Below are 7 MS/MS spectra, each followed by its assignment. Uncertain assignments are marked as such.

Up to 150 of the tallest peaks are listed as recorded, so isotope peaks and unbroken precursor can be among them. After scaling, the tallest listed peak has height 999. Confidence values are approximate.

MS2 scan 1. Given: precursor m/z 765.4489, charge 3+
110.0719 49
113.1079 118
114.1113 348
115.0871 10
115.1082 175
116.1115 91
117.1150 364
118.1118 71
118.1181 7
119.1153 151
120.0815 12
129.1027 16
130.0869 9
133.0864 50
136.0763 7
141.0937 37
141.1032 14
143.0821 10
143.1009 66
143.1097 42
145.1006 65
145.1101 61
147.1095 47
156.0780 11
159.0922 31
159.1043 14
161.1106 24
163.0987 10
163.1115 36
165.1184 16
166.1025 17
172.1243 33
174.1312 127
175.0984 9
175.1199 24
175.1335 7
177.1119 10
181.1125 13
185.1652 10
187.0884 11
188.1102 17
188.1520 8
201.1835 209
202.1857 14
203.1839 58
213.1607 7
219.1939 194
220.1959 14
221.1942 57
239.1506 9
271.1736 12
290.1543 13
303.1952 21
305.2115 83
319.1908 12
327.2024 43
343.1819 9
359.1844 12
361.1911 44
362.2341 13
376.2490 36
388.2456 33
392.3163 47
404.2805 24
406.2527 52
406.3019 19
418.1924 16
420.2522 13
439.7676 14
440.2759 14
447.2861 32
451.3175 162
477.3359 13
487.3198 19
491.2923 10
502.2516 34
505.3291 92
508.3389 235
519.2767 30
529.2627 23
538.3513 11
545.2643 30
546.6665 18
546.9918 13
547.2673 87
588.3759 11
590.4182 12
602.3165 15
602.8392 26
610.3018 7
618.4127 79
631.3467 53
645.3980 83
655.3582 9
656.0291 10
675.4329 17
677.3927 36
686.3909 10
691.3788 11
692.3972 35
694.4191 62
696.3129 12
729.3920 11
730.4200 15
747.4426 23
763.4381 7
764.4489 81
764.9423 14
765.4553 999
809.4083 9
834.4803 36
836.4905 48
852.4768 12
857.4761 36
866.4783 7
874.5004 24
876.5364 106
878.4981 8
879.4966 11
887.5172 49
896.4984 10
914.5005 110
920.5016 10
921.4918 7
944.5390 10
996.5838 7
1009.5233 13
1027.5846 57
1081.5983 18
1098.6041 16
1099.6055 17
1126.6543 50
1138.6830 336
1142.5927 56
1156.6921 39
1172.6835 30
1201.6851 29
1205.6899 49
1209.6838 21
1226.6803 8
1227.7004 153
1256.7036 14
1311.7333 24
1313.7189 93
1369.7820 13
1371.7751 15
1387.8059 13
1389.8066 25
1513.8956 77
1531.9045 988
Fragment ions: 110.07 = H immonium, 113.11 = tag reporter, 114.11 = tag reporter, 115.11 = tag reporter, 116.11 = tag reporter, 117.12 = tag reporter, 118.11 = tag reporter, 118.12 = tag reporter, 119.12 = tag reporter, 305.21 = tag ion, 451.32 = y1, 477.34 = a2, 487.32 = b2-H2O, 505.33 = b2, 590.42 = a3, 618.41 = b3, 675.43 = b4, 887.52 = b6, 944.54 = b7, 1081.60 = b8, 1513.90 = b9
Peptide: [iTRAQ8plex]-TVIGPDGHK[iTRAQ8plex]EVTK[iTRAQ8plex] isolated at M+1 (0.80)

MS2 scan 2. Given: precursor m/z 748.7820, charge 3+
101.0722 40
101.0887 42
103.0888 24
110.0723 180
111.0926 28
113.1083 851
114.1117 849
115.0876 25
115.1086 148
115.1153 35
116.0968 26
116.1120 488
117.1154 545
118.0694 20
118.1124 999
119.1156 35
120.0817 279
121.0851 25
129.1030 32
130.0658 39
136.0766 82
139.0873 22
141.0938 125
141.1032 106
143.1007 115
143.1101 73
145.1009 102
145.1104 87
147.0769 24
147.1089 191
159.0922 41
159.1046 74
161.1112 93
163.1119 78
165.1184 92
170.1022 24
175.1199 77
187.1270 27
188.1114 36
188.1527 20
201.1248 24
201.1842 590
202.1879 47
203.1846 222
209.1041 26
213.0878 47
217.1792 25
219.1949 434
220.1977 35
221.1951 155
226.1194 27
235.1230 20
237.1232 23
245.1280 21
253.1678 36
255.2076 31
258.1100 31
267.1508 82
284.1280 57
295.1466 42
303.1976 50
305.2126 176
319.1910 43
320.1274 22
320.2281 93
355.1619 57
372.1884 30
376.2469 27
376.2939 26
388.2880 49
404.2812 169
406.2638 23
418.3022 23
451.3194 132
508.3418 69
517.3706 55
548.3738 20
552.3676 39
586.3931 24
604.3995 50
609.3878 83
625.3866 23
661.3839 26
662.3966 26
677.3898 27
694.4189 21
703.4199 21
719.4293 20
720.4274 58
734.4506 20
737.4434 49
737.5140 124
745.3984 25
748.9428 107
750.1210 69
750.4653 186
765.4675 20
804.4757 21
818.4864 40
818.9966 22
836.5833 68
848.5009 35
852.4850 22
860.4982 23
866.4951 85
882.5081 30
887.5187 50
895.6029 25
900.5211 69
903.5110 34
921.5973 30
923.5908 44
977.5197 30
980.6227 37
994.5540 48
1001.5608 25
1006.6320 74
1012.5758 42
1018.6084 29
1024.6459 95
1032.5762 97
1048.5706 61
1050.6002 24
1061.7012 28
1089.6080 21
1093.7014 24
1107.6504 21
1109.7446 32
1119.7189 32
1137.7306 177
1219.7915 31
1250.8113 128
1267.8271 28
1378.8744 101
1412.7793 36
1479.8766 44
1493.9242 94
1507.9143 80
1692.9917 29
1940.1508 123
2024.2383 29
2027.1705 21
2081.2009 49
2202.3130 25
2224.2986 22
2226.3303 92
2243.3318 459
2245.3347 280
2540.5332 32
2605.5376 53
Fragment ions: 101.07 = Q immonium, 113.11 = tag reporter, 114.11 = tag reporter, 115.11 = tag reporter, 115.12 = tag reporter, 116.11 = tag reporter, 117.12 = tag reporter, 118.11 = tag reporter, 119.12 = tag reporter, 159.09 = W immonium, 305.21 = tag ion, 451.32 = y1, 552.37 = y2, 609.39 = y3, 661.38 = y9^2, 719.43 = y4-H2O, 720.43 = y4-NH3, 737.44 = y4, 737.51 = b1, 818.49 = b8^2, 866.50 = y5, 895.60 = a2, 923.59 = b2, 977.52 = y6-NH3, 994.55 = y6, 1006.63 = b3-H2O, 1024.65 = b3, 1089.61 = y7-H2O, 1107.65 = y7, 1119.72 = b4-H2O, 1137.73 = b4, 1250.81 = b5, 1378.87 = b6, 1507.91 = b7, 1692.99 = b9
Peptide: [iTRAQ8plex]-K[iTRAQ8plex]WTLLQEQGTK[iTRAQ8plex] (0.99)
Cleavages seen: 10 of 10 | Peptide ends: one end was not made by the enzyme

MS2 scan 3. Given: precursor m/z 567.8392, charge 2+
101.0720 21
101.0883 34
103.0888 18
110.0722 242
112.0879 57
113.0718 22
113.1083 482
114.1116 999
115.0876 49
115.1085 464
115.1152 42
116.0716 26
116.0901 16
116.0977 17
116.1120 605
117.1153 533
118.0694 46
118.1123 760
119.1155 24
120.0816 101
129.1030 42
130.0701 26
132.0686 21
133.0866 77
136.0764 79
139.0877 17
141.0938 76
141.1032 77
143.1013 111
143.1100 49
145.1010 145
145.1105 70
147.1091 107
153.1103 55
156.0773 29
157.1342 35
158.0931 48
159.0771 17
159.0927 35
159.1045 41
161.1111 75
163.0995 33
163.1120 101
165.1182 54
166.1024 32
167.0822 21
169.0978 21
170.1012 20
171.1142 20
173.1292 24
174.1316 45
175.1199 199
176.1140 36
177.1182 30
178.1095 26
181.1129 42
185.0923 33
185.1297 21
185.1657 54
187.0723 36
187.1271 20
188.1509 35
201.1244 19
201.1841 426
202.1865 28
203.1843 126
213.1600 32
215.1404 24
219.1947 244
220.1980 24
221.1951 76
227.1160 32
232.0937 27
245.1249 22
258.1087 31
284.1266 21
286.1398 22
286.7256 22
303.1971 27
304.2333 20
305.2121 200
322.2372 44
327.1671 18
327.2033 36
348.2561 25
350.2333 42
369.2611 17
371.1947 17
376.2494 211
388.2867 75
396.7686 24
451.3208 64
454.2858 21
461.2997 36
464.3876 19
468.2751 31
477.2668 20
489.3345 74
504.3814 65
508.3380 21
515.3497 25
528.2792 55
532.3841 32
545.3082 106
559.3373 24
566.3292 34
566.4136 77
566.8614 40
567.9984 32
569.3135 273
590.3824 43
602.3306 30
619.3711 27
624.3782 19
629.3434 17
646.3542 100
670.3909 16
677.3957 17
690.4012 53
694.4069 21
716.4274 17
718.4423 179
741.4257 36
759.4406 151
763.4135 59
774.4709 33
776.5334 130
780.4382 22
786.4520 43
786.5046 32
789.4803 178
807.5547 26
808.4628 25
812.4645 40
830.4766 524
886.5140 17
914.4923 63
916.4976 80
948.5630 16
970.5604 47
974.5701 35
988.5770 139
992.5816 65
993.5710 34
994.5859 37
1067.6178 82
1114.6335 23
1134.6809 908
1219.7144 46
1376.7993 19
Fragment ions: 112.09 = R-NH3 immonium, 113.11 = tag reporter, 114.11 = tag reporter, 115.11 = tag reporter, 115.12 = tag reporter, 116.11 = tag reporter, 117.12 = tag reporter, 118.11 = tag reporter, 119.12 = tag reporter, 158.09 = y1-NH3, 175.12 = y1, 245.12 = y2-NH3, 305.21 = tag ion, 348.26 = a1, 376.25 = b1, 489.33 = b2, 528.28 = y5-NH3, 545.31 = y5, 559.34 = p-NH3^2, 590.38 = b3, 646.35 = y6, 741.43 = y7-H2O, 759.44 = y7, 774.47 = b5, 1134.68 = p
Peptide: [iTRAQ8plex]-AITPSVSR (0.65)

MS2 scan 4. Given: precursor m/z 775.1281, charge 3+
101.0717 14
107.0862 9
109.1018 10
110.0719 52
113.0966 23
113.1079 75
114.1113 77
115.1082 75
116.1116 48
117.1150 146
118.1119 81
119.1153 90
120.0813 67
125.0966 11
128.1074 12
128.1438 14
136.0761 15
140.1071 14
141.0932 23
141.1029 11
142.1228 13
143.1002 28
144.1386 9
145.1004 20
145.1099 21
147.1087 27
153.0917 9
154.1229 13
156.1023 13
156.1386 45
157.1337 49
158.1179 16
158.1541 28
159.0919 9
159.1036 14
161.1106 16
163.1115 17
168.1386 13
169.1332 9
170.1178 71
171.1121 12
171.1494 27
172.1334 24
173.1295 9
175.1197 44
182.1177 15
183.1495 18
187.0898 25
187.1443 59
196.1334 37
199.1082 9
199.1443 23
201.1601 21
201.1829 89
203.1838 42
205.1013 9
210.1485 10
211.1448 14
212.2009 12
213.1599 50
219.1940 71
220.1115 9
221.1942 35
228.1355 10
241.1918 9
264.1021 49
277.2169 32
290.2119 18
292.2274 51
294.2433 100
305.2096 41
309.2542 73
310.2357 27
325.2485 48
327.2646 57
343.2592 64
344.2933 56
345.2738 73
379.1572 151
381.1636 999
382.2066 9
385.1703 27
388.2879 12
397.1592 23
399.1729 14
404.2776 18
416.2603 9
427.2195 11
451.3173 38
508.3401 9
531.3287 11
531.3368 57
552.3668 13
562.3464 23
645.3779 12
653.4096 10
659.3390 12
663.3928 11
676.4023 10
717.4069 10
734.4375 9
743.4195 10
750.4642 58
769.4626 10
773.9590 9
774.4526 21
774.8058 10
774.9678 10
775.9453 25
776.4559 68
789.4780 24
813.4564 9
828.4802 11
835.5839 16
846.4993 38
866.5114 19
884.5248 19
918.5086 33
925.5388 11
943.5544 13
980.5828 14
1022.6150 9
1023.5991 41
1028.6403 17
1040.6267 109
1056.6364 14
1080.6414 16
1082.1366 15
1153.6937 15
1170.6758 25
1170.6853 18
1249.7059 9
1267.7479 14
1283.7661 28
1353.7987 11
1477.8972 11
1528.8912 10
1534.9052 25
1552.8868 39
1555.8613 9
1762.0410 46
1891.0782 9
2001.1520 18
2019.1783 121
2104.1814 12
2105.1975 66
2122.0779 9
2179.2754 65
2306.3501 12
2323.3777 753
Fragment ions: 113.11 = tag reporter, 114.11 = tag reporter, 115.11 = tag reporter, 116.11 = tag reporter, 117.12 = tag reporter, 118.11 = tag reporter, 119.12 = tag reporter, 175.12 = y1, 531.34 = y4, 562.35 = b2, 676.40 = b4, 717.41 = y6, 769.46 = p-NH3^3, 789.48 = b5, 813.46 = y7-NH3, 828.48 = b6-H2O, 846.50 = b6, 925.54 = b7-H2O, 943.55 = b7, 1022.62 = y9-H2O, 1023.60 = y9-NH3, 1028.64 = a8, 1040.63 = y9, 1056.64 = b8, 1153.69 = y10, 1170.68 = b9, 1267.75 = y11, 1283.77 = b10, 1477.90 = y13, 1534.91 = y14, 1762.04 = y17, 1891.08 = y18, 2323.38 = p
Peptide: K[iTRAQ8plex]EGGLGPLNIPLLADVTRR (0.85)
Cleavages seen: 12 of 18 | Species: Homo sapiens

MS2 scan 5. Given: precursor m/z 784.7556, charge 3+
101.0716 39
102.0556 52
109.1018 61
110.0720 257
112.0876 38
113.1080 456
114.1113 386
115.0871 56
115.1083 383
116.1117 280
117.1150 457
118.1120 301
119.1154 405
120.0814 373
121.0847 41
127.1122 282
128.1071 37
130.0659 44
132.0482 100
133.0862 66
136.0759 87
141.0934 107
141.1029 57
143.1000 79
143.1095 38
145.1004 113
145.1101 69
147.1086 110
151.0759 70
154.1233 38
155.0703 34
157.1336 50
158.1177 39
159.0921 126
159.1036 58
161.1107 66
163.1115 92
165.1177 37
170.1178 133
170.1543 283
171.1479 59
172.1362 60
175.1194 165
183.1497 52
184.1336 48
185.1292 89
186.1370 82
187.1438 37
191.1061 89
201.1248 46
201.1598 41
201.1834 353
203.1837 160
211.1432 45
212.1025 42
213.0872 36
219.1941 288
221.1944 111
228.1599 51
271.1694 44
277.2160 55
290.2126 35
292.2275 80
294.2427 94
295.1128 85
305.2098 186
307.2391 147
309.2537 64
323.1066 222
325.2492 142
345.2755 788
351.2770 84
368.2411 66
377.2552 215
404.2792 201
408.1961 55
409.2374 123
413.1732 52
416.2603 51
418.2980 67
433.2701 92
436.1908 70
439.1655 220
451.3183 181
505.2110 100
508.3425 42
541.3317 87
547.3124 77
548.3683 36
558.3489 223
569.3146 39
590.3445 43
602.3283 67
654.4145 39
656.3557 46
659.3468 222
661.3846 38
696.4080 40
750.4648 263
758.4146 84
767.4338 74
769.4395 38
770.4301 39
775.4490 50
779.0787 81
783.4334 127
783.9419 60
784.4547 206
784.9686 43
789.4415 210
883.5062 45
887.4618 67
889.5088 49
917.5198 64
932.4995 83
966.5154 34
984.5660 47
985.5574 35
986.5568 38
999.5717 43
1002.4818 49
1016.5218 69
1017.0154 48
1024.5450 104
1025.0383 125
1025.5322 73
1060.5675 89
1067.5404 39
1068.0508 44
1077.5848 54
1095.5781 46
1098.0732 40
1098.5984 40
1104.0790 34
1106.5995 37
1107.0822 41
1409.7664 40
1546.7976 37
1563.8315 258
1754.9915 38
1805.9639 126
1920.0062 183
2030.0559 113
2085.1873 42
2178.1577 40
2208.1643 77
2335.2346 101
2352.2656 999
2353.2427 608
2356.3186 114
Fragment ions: 101.07 = Q immonium, 102.06 = E immonium, 112.09 = R-NH3 immonium, 113.11 = tag reporter, 114.11 = tag reporter, 115.11 = tag reporter, 116.11 = tag reporter, 117.12 = tag reporter, 118.11 = tag reporter, 119.12 = tag reporter, 136.08 = Y immonium, 175.12 = y1, 433.27 = b1, 547.31 = b2, 558.35 = y4, 656.36 = y5-NH3, 769.44 = y6-NH3, 779.08 = p-NH3^3, 789.44 = b4, 932.50 = y7-NH3, 999.57 = b6, 1060.57 = y8-NH3, 1077.58 = y8, 1546.80 = y12-NH3, 1563.83 = y12, 1805.96 = y14, 1920.01 = y15, 2178.16 = b15, 2352.27 = p
Peptide: [iTRAQ8plex]-QNLEPLFEQYIN[Deamidated]NLRR (0.70)

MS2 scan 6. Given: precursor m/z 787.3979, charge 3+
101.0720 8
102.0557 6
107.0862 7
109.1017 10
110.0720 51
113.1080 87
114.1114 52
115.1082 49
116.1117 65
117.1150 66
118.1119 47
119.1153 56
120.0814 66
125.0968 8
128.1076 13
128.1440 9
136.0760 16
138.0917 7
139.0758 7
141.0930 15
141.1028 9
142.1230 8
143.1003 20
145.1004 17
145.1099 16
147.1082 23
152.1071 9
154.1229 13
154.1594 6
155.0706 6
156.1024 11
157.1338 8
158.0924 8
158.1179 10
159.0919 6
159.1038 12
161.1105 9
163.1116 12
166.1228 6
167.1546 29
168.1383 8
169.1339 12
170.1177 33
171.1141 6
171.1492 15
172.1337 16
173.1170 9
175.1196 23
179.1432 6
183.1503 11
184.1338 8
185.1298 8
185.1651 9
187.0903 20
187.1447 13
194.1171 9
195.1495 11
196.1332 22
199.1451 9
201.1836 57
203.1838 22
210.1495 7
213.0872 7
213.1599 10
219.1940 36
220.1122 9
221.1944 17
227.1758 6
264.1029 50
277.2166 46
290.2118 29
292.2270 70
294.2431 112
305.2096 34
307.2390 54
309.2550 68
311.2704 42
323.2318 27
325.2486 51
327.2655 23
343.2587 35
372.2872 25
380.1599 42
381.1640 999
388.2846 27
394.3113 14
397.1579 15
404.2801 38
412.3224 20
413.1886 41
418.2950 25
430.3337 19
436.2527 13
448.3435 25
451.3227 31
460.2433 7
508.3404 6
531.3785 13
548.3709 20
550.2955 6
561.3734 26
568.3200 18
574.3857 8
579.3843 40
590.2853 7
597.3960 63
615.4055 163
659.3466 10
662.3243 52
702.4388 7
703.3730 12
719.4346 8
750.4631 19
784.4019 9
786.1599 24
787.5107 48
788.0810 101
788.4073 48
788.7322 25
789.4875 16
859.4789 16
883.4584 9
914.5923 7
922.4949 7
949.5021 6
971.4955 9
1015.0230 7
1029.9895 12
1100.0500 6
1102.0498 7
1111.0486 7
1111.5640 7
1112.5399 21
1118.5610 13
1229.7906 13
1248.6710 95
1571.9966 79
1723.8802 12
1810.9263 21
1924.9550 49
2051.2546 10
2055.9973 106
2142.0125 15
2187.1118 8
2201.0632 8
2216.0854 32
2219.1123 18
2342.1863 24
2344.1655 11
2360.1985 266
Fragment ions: 102.06 = E immonium, 113.11 = tag reporter, 114.11 = tag reporter, 115.11 = tag reporter, 116.11 = tag reporter, 117.12 = tag reporter, 118.11 = tag reporter, 119.12 = tag reporter, 158.09 = y1-NH3, 175.12 = y1, 436.25 = b1, 550.30 = b2, 590.29 = y6, 703.37 = y7, 784.40 = b4, 859.48 = y8, 883.46 = b5, 971.50 = y9-NH3, 1112.54 = b7, 1118.56 = y10-NH3, 1248.67 = y11, 1723.88 = y15, 1810.93 = y16, 1924.96 = y17, 2360.20 = p
Peptide: [iTRAQ8plex]-MNSFVNDIFERIAGEASR (0.65)

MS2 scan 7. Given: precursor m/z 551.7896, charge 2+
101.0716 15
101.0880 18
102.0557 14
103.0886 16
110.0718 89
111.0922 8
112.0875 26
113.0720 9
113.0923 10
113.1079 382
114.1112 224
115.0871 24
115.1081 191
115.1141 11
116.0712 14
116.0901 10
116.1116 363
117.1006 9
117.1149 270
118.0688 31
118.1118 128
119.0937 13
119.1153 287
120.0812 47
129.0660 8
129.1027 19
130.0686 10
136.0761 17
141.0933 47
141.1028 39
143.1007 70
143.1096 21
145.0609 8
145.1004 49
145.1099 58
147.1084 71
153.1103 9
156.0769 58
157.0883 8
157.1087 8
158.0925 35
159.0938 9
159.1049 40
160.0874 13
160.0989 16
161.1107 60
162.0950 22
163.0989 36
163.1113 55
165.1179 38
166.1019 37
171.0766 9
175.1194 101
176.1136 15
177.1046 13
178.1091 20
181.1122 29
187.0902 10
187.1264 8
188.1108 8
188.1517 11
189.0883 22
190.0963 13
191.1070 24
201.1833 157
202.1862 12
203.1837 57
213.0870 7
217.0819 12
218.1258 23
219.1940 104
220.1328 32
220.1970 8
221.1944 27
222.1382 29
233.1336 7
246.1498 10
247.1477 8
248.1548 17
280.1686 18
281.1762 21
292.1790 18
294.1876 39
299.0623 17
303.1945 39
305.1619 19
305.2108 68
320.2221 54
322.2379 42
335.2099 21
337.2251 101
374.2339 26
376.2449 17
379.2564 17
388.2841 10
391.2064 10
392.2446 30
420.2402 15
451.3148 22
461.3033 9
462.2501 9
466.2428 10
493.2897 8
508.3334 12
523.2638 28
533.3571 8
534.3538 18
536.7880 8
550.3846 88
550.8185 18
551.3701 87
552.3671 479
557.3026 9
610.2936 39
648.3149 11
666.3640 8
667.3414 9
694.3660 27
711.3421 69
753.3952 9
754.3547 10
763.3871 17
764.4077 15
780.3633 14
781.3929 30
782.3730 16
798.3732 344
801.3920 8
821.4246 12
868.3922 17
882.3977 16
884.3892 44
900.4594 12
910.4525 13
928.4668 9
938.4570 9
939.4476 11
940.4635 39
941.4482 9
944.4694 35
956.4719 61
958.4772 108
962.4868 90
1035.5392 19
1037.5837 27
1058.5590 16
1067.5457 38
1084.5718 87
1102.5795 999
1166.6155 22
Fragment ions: 112.09 = R-NH3 immonium, 113.11 = tag reporter, 114.11 = tag reporter, 115.11 = tag reporter, 115.11 = tag reporter, 116.11 = tag reporter, 117.11 = tag reporter, 118.11 = tag reporter, 119.12 = tag reporter, 157.11 = y1-H2O, 158.09 = y1-NH3, 159.09 = y1-NH3 M+1, 175.12 = y1, 305.16 = y2-NH3, 305.21 = tag ion, 391.21 = y3-H2O, 392.24 = b1, 466.24 = y4, 493.29 = b2, 523.26 = y5, 610.29 = y6, 694.37 = b5, 711.34 = y7, 763.39 = b6-H2O, 781.39 = b6, 910.45 = b7-H2O, 928.47 = b7, 1102.58 = p
Peptide: [iTRAQ8plex]-STSGGSFR (0.90)
Cleavages seen: 7 of 7 | Species: Homo sapiens | Peptide ends: one end was not made by the enzyme

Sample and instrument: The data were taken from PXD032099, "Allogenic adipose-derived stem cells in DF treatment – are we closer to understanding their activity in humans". The sample is from Homo sapiens. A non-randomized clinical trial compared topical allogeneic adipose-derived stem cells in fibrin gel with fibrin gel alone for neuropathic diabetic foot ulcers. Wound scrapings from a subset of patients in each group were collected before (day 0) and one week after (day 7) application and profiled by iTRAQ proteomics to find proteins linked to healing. The proteins were cleaved with trypsin. Note that the instrument was Q Exactive. Fragment m/z values are singly charged equivalents where a charge could be assigned, and as recorded otherwise.